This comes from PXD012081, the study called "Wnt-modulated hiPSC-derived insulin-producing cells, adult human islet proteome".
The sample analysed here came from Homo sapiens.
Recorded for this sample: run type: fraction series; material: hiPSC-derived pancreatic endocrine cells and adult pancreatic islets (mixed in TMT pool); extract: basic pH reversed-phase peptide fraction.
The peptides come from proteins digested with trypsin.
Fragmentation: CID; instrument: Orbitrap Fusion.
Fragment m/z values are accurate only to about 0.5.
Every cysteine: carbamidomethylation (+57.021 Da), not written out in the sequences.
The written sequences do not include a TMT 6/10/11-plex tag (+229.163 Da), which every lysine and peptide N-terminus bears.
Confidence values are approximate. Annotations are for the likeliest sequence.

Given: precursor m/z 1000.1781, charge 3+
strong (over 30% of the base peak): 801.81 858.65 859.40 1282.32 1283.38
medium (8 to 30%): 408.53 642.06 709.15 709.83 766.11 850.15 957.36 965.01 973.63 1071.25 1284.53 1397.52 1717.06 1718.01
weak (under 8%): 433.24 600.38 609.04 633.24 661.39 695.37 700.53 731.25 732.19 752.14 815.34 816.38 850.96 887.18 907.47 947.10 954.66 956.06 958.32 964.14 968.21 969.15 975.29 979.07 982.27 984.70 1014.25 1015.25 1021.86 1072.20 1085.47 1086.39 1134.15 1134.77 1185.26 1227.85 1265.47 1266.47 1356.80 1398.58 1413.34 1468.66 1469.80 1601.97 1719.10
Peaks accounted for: {"731.25": "y6", "1014.25": "y9", "1071.25": "y10", "1185.26": "y11", "1282.32": "y12", "642.06": "y12^2", "1397.52": "y13", "1468.66": "y14", "815.34": "b3", "408.53": "b3^2", "1085.47": "b6", "600.38": "b7^2", "709.83": "b8^2", "766.11": "b9^2", "801.81": "b10^2", "1717.06": "b11", "859.40": "b11^2", "907.47": "b12^2", "965.01": "b13^2", "1265.47": "y12-NH3", "850.15": "b11-H2O^2", "957.36": "y8 or y17^2", "732.19": "y6 13C", "816.38": "b3 13C", "1015.25": "y9 13C", "1072.20": "y10 13C", "1266.47": "y12-NH3 13C", "1283.38": "y12 13C", "1398.58": "y13 13C", "1469.80": "y14 13C", "1718.01": "b11 13C"}
Ranking: {"KIDAAQNW[+31.9898]LADPNGGPEGEEQIR": "90%"}
Mods: dioxidation on W8
Elemental formula: C123[13C]8H206N34[15N]2O44
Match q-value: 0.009